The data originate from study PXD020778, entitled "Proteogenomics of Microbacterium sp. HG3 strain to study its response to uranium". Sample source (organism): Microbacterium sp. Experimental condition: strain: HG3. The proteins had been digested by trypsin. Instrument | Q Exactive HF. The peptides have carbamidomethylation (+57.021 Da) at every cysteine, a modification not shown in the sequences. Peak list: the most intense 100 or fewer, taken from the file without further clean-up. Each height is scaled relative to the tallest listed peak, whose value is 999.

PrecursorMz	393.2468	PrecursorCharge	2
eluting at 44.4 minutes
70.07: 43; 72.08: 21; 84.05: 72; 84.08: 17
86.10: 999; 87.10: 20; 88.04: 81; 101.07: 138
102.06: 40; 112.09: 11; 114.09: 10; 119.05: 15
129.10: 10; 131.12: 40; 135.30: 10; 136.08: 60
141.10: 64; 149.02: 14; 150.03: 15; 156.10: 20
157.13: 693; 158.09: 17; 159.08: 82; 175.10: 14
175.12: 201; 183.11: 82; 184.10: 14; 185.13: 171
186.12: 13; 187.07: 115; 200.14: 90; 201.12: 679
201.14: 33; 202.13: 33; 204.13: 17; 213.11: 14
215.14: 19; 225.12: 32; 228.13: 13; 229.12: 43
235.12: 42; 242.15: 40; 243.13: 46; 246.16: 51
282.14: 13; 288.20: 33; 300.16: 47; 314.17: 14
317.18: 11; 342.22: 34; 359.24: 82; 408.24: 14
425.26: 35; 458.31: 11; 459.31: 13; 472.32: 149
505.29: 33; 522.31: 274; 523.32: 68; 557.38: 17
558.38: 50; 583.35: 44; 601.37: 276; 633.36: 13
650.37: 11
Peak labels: [(175.12, "y1"), (246.16, "y2"), (359.24, "y3"), (472.32, "y4"), (601.37, "y5"), (185.13, "b2"), (314.17, "b3"), (158.09, "y1-NH3"), (342.22, "y3-NH3"), (583.35, "y5-H2O"), (157.13, "a2"), (215.14, "internal IE-CO"), (225.12, "internal IE-H2O"), (243.13, "internal IE"), (84.05, "imm(E-H2O)"), (86.10, "imm(L/I)"), (102.06, "imm(E)"), (112.09, "imm(R-NH3)"), (87.10, "imm(L/I) iso1")]
Best hit: AIELLAR (confidence 75%)
Precursor neutral mass: 784.479 Da